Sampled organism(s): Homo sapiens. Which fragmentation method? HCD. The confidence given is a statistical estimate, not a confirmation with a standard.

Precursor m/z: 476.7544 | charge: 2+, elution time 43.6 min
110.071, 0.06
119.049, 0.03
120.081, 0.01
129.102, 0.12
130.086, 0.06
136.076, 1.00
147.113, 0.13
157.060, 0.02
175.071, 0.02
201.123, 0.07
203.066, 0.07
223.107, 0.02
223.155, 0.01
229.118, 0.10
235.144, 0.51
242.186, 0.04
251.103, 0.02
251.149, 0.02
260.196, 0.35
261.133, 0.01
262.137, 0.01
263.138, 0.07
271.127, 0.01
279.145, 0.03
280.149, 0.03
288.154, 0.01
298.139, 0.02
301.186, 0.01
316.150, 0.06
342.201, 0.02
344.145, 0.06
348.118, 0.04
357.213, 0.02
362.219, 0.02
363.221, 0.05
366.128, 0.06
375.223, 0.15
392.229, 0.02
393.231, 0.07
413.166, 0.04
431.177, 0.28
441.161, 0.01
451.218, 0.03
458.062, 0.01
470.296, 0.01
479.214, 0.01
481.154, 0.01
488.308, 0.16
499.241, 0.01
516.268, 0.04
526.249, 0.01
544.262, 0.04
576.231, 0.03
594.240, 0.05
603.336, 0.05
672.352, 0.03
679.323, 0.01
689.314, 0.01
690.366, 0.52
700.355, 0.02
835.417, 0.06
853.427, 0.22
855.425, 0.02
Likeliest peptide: VYSDIDLK (confidence 99%)
Mods: none
Elemental formula: C43H69N9O15
Error: +3.1 ppm
Intensity explained: 84%
Protein's organism: Homo sapiens
Measured neutral mass: 951.494 Da
Order taken from the database: none
Peak annotations:
110.071, 0.06 <?>
119.049, 0.03 <?>
120.081, 0.01 <?>
129.102, 0.12 <y1-H2O>
130.086, 0.06 <y1-NH3>
136.076, 1.00 <imm Y>
147.113, 0.13 <y1>
157.060, 0.02 <?>
175.071, 0.02 <SD-CO internal>
201.123, 0.07 <DI-CO internal>
203.066, 0.07 <SD internal>
223.107, 0.02 <YS-CO internal>
223.155, 0.01 <?>
229.118, 0.10 <DI internal>
235.144, 0.51 <a2>
242.186, 0.04 <y2-H2O>
251.103, 0.02 <YS internal>
251.149, 0.02 <?>
260.196, 0.35 <y2>
261.133, 0.01 <?>
262.137, 0.01 <?>
263.138, 0.07 <b2>
271.127, 0.01 <?>
279.145, 0.03 <?>
280.149, 0.03 <?>
288.154, 0.01 <?>
298.139, 0.02 <SDI-H2O internal>
301.186, 0.01 <?>
316.150, 0.06 <SDI internal>
342.201, 0.02 <IDL internal>
344.145, 0.06 <DID internal>
348.118, 0.04 <YSD-H2O internal>
357.213, 0.02 <y3-H2O>
362.219, 0.02 <?>
363.221, 0.05 <?>
366.128, 0.06 <YSD internal>
375.223, 0.15 <y3>
392.229, 0.02 <?>
393.231, 0.07 <?>
413.166, 0.04 <?>
431.177, 0.28 <SDID internal>
441.161, 0.01 <?>
451.218, 0.03 <?>
458.062, 0.01 <?>
470.296, 0.01 <y4-H2O>
479.214, 0.01 <YSDI internal>
481.154, 0.01 <?>
488.308, 0.16 <y4>
499.241, 0.01 <?>
516.268, 0.04 <?>
526.249, 0.01 <?>
544.262, 0.04 <?>
576.231, 0.03 <?>
594.240, 0.05 <?>
603.336, 0.05 <y5>
672.352, 0.03 <y6-H2O>
679.323, 0.01 <?>
689.314, 0.01 <?>
690.366, 0.52 <y6>
700.355, 0.02 <?>
835.417, 0.06 <y7-H2O>
853.427, 0.22 <y7>
855.425, 0.02 <?>